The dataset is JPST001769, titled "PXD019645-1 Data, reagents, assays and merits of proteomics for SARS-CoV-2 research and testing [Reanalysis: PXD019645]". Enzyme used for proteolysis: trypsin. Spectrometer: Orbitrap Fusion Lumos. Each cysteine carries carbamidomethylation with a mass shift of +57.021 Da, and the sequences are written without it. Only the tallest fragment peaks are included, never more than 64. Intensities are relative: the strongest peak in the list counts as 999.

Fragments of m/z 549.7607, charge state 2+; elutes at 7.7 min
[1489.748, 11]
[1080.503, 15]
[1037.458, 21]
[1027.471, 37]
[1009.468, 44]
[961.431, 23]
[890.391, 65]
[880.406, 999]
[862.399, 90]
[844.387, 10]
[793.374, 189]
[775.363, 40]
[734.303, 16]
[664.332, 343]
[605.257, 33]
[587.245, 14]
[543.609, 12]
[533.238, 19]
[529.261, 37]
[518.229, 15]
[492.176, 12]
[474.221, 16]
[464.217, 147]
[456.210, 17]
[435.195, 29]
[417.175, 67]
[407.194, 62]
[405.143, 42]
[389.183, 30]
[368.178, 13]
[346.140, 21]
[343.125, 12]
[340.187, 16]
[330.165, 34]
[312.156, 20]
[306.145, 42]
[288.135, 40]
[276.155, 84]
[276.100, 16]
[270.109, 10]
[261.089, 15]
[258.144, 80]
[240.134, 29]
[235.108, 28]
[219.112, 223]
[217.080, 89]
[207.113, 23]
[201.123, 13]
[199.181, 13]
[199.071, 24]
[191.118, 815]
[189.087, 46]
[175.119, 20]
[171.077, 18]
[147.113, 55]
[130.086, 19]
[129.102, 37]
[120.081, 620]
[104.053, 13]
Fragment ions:
147.113	y1
276.155	y2
407.194	y3
464.217	y4
664.332	y6
793.374	y7
880.406	y8
1027.471	y9
219.112	b2
306.145	b3
129.102	y1-H2O
130.086	y1-NH3
258.144	y2-H2O
389.183	y3-H2O
533.238	y5-H2O
775.363	y7-H2O
862.399	y8-H2O
1009.468	y9-H2O
288.135	b3-H2O
417.175	b4-H2O
191.118	a2
189.087	internal-SE-CO
199.071	internal-SE-H2O
201.123	internal-IS
207.113	internal-FS-CO
217.080	internal-SE
235.108	internal-FS
261.089	internal-ME
276.100	internal-SGM
312.156	internal-SEI-H2O
330.165	internal-SEI
405.143	internal-SGME
104.053	imm M
120.081	imm F
ID: AFSEISGMEK [secure]
Elemental formula: C47H75N11O17S | Theoretical neutral mass: 1097.5063 Da | Intensity explained: 90% | Measured neutral mass: 1097.507 Da